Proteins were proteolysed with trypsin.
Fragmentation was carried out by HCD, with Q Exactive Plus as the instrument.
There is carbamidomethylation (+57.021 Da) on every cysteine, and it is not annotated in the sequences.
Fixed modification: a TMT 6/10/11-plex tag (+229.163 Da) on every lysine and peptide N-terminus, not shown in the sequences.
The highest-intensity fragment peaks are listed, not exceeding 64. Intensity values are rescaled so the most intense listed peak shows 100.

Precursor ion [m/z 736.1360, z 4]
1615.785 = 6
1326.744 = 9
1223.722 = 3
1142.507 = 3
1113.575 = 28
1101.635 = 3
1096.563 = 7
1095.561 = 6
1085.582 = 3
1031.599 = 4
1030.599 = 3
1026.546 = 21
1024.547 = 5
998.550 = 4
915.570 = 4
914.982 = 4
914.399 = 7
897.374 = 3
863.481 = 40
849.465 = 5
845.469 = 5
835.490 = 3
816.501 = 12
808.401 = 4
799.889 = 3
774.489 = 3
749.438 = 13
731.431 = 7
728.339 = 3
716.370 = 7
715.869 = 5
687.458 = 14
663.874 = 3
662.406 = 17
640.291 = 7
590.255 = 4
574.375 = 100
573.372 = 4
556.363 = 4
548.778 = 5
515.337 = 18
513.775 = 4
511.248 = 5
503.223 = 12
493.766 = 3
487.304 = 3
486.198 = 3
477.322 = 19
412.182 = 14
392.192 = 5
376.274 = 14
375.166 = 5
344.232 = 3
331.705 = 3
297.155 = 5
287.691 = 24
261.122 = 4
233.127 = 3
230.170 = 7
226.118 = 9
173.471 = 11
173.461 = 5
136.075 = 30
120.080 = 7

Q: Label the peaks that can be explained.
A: 376.274 y1; 477.322 y2; 574.375 y3; 287.691 y3^2+; 687.458 y4; 344.232 y4^2+; 816.501 y5; 915.570 y6; 1030.599 y7; 1101.635 y8; 1326.744 y10; 663.874 y10^2+; 914.982 y14^2+; 515.337 b3; 662.406 b4; 749.438 b5; 863.481 b6; 1026.546 b7; 1113.575 b8; 1615.785 b12; 556.363 y3-H2O; 731.431 b5-H2O; 845.469 b6-H2O; 1095.561 b8-H2O; 835.490 a6; 998.550 a7; 1085.582 a8; 226.118 internal QP; 233.127 internal PY-CO; 261.122 internal PY; 297.155 internal PQA; 375.166 internal PYN; 412.182 internal PQAD; 503.223 internal PYNQ; 511.248 internal PQADV; 640.291 internal PQADVE; 728.339 internal PYNQPQ; 120.080 imm F; 136.075 imm Y; 230.170 cleaved tag; 1031.599 y7 isotope; 1096.563 b8-H2O isotope

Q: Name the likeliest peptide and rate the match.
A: ATIFSNYSPYNQPQADVELPTK [very high]

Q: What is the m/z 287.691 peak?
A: m/z: 287.691 | Ion: y3^2+ | Description: the last 3 residues (PTK), charge 2+

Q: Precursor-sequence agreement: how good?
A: m/z calculated: 736.1391. Resulting error: -4.3 ppm.